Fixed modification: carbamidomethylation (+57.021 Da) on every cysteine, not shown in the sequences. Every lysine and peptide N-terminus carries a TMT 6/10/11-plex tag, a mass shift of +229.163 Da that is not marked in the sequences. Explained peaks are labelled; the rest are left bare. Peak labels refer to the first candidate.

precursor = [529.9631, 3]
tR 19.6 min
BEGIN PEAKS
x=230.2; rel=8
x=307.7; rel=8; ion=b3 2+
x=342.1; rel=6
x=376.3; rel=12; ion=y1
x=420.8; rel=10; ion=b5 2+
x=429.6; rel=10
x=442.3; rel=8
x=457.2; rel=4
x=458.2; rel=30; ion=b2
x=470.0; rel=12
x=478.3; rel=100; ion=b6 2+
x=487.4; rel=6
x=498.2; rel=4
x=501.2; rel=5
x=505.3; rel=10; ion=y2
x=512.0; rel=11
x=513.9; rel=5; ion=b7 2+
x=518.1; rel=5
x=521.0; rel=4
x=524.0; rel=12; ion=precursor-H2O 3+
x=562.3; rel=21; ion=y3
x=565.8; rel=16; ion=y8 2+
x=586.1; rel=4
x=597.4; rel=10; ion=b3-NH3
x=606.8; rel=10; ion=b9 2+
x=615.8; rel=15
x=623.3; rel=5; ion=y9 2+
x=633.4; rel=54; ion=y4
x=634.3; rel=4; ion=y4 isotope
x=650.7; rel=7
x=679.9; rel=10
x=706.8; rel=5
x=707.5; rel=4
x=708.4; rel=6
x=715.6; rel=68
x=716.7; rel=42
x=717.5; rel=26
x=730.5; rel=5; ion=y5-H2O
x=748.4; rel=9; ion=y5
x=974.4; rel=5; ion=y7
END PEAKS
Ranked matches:
  IDRPEDAGEK (99%)
Mass error: +0.3 ppm; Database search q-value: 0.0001; Taxon: Homo sapiens; Measured neutral mass: 1586.867 Da

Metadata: The sample is from Homo sapiens. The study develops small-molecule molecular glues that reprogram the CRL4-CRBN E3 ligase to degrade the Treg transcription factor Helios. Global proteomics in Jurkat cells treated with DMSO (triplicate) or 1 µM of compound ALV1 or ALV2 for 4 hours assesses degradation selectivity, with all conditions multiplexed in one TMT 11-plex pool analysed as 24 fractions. Enzyme: trypsin. The fragmentation method was CID, and the measurements were made on Orbitrap Fusion Lumos. Low-resolution MS/MS; allow 0.5 m/z on fragment masses.